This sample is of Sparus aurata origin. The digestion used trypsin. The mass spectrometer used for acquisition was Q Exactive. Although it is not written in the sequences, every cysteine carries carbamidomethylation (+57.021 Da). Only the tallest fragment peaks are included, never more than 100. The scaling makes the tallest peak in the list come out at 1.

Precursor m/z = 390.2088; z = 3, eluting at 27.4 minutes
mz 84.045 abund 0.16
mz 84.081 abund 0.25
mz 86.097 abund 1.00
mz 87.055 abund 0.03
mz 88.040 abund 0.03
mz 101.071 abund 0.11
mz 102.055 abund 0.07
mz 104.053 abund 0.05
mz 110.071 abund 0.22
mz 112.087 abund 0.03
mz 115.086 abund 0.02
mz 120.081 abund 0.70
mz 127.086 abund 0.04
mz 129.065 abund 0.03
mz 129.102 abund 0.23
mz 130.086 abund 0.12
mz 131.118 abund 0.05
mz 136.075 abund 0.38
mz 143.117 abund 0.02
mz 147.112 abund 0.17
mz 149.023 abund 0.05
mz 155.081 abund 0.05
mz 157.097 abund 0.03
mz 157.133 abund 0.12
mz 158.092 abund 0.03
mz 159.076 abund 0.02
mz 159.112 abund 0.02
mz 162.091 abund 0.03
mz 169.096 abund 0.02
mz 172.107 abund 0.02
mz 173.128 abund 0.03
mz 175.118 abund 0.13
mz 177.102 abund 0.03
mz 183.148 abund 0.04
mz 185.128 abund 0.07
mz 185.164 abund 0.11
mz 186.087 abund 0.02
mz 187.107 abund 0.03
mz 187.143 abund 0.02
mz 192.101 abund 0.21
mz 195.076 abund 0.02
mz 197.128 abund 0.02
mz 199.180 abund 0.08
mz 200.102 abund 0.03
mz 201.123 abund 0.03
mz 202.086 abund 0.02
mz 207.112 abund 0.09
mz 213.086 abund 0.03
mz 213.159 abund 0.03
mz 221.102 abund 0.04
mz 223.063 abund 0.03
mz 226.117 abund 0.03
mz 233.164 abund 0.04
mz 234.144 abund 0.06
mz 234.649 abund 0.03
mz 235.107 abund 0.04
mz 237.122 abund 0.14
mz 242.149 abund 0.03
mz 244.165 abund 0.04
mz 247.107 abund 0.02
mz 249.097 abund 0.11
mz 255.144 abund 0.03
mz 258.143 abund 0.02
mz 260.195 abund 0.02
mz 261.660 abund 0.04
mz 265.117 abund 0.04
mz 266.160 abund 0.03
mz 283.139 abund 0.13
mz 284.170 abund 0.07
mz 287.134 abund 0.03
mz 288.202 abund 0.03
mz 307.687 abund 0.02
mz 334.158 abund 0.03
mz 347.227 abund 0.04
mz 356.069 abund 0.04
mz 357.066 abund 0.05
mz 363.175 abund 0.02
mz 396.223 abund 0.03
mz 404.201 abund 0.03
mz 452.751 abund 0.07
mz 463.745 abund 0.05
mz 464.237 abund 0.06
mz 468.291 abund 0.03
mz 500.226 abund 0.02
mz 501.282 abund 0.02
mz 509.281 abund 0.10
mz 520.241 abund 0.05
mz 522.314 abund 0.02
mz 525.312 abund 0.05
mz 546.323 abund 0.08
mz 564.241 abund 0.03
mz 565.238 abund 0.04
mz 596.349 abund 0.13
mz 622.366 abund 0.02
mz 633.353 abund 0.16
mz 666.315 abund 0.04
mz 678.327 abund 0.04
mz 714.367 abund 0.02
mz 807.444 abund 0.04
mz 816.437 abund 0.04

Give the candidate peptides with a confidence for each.
YTPGQLPQHK [0.99]

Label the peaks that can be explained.
84.045 -> Imm-Q-NH3, 84.081 -> Imm-K-NH3, 86.097 -> Imm-L/I, 101.071 -> Imm-Q, 110.071 -> Imm-H, 129.102 -> y1-H2O, 130.086 -> y1-NH3, 136.075 -> Imm-Y, 147.112 -> y1, 237.122 -> a2, 247.107 -> b2-H2O, 255.144 -> y4++, 265.117 -> b2, 266.160 -> y2-H2O, 283.139 -> int(PGQ), 284.170 -> y2, 363.175 -> int(PQH), 396.223 -> int(PGQL), 452.751 -> y8++, 509.281 -> y4, 622.366 -> y5, 807.444 -> y7

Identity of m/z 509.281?
The peak at m/z 509.281 belongs to y4, i.e. the last 4 residues (PQHK), charge 1+.